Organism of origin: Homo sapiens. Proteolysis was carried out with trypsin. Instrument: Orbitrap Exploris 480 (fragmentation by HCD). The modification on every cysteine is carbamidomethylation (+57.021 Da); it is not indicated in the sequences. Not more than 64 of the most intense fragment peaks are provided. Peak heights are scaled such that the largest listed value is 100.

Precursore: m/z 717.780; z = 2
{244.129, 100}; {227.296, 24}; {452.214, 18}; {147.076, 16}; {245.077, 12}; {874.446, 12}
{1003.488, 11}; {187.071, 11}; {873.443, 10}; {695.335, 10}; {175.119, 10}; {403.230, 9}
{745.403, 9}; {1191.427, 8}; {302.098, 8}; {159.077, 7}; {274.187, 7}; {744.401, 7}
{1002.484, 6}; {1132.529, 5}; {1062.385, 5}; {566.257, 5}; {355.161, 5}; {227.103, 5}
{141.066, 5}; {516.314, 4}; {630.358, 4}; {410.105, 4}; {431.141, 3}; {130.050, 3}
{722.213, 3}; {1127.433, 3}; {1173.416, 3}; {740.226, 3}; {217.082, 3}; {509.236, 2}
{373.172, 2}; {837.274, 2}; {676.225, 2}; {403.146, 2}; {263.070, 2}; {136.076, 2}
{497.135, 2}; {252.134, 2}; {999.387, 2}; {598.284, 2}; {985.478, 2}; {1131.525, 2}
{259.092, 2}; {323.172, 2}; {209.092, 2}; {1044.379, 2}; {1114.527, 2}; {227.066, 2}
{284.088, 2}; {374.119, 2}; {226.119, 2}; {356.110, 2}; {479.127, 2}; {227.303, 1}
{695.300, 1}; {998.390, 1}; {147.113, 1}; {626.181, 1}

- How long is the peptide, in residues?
  14 amino acid residues.

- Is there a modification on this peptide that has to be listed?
  Yes. Present: oxidation on M2 and oxidation on M3.

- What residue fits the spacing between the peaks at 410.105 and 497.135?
  With a residue mass of 87.032, serine (S) matches the gap of 87.030.

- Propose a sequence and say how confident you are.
  DM[Oxidation]M[Oxidation]SEGGPPGAEPQ
Certainty: very high
Alternatives: nothing close

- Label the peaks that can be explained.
  130.050 y1-17; 147.076 y1; 217.082 int SE; 226.119 y2-18; 227.103 y2-17; 244.129 y2; 252.134 int GPP; 263.070 b2; 323.172 int PPGA; 355.161 y3-18; 373.172 y3; 410.105 b3; 452.214 int PPGAE; 479.127 b4-18; 497.135 b4; 598.284 y6; 626.181 b5; 676.225 b7-64; 695.335 y7; 722.213 b7-18; 740.226 b7; 837.274 b8; 998.390 b11-64; 1044.379 b11-18; 1062.385 b11; 1127.433 b12-64; 1173.416 b12-18; 1191.427 b12
Another precursor seems to contribute: GEDEEENNLEVR, 2+, precursor 716.81. Ions: 175.119 y1; 187.071 b2; 274.187 y2; 302.098 b3; 403.230 y3; 431.141 b4; 516.314 y4; 630.358 y5; 744.401 y6; 873.443 y7; 1002.484 y8; 1131.525 y9